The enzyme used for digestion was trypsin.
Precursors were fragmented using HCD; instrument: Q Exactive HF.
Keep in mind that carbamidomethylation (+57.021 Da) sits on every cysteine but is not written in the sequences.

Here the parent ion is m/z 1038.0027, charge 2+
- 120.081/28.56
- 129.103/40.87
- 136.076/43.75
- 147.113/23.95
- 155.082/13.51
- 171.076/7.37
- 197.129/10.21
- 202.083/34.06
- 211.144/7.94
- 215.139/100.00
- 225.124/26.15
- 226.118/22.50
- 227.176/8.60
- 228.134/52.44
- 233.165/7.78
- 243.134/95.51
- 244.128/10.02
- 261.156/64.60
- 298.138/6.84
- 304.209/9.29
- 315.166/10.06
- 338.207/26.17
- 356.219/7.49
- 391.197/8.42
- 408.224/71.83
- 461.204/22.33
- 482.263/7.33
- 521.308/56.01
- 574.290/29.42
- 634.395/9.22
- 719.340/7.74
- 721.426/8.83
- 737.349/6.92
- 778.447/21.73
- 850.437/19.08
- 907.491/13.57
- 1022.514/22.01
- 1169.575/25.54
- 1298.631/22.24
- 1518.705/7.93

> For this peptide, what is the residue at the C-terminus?
The residue is lysine (K).

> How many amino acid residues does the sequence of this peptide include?
Residues: 18.

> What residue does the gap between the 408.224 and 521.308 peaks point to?
The residue mass of leucine or isoleucine (L/I) is 113.084, which matches the gap of 113.084.

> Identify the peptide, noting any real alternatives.
* ELLNSGYEFDEGSIIFNK - 0.99

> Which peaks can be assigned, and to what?
a2 at 215.139 | b2 at 243.134 | y3 at 408.224 | y2 at 261.156 | y4 at 521.308 | int LN at 228.134 | Y immonium at 136.076 | y1-H2O at 129.103 | int NS at 202.083 | F immonium at 120.081 | b3-H2O at 338.207 | b2-H2O at 225.124 | y10 at 1169.575 | y1 at 147.113 | y11 at 1298.631 | y9 at 1022.514 | y7 at 778.447 | y8 at 907.491 | int LNS at 315.166 | y2-NH3 at 244.128 | y5 at 634.395 | y6 at 721.426 | int LL at 227.176 | y3-NH3 at 391.197 | y13 at 1518.705 | b3 at 356.219